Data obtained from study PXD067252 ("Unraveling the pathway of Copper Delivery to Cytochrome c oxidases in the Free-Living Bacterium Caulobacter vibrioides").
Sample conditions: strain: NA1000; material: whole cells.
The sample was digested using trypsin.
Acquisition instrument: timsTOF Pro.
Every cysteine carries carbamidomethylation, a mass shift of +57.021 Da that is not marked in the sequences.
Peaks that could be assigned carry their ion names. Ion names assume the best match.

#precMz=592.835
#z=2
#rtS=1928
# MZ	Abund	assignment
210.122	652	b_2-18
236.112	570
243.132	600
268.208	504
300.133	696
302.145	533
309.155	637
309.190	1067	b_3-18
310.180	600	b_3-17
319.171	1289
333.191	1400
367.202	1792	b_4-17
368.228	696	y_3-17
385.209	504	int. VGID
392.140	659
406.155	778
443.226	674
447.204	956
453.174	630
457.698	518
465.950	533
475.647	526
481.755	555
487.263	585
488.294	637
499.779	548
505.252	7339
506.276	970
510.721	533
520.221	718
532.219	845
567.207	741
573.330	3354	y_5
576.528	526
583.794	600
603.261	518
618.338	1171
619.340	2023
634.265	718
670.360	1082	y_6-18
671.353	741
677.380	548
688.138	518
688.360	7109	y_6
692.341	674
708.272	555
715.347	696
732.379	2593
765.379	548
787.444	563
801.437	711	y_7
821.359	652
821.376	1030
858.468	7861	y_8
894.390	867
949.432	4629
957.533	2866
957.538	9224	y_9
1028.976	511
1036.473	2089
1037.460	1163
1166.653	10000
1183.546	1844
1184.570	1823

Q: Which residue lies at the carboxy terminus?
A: Arginine, i.e. R.

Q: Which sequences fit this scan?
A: QVVGIDTSPIR (confidence 99%)
Likely also present: FSGCNLWSGR, charge 2, m/z 592.27; its peaks: 319.17 -> y_3, 505.25 -> y_4, 618.34 -> y_5, 732.38 -> y_6, 949.43 -> y_8